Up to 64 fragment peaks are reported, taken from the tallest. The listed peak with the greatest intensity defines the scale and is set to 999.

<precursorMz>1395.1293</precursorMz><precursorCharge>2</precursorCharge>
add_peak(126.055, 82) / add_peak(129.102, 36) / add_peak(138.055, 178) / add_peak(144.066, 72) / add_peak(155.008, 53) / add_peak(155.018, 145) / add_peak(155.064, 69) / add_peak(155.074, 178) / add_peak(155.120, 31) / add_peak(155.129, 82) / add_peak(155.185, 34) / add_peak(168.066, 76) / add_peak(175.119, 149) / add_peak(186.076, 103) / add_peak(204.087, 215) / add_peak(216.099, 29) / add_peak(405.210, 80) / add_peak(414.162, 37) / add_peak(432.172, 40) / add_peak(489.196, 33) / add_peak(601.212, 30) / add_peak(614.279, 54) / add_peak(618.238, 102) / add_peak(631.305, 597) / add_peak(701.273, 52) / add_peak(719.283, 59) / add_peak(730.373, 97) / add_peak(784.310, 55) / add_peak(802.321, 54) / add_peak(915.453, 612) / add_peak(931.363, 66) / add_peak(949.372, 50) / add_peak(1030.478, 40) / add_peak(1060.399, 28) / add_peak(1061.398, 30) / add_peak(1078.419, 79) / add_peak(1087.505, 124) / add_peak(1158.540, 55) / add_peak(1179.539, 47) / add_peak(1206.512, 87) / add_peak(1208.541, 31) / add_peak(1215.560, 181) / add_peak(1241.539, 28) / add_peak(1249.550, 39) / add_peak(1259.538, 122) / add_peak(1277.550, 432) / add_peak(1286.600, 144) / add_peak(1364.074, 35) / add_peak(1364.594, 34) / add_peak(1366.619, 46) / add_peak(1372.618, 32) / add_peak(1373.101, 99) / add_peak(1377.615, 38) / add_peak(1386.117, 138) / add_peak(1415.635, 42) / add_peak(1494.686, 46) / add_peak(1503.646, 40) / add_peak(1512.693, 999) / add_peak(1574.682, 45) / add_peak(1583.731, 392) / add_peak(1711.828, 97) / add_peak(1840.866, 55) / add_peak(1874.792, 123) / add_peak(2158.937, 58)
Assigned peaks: 175.119 y1, 216.099 b2, 405.210 y3, 414.162 b4-18, 432.172 b4, 489.196 b5, 614.279 y5-17, 618.238 b6, 631.305 y5, 701.273 b7-18, 719.283 b7, 730.373 y6, 802.321 b8-18, 915.453 y8, 931.363 b9-18, 949.372 b9, 1030.478 y9, 1060.399 b10-18, 1061.398 b10-18 M+1, 1078.419 b10, 1087.505 y10, 1158.540 y11, 1179.539 y23^2+, 1206.512 b11, 1215.560 y12, 1249.550 a12, 1259.538 b12-18, 1277.550 b12, 1286.600 y13, 1386.117 p-18^2+, 1415.635 y14, 1494.686 y15-18, 1503.646 b14, 1512.693 y15, 1574.682 b15, 1583.731 y16, 1711.828 y17, 1840.866 y18, 1874.792 b19, 2158.937 b22
Top candidate: (+57.02)-TGSEGETTEEKAPEAGAGDGQVPETER - low, 55%; alternatively none of these - low, 45%
Neutral mass: 2788.244 Da

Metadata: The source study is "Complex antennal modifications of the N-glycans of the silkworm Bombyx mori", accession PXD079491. This one is from Bombyx mori. The proteins were cleaved with trypsin. Fragmentation by HCD; spectra measured on Q Exactive HF.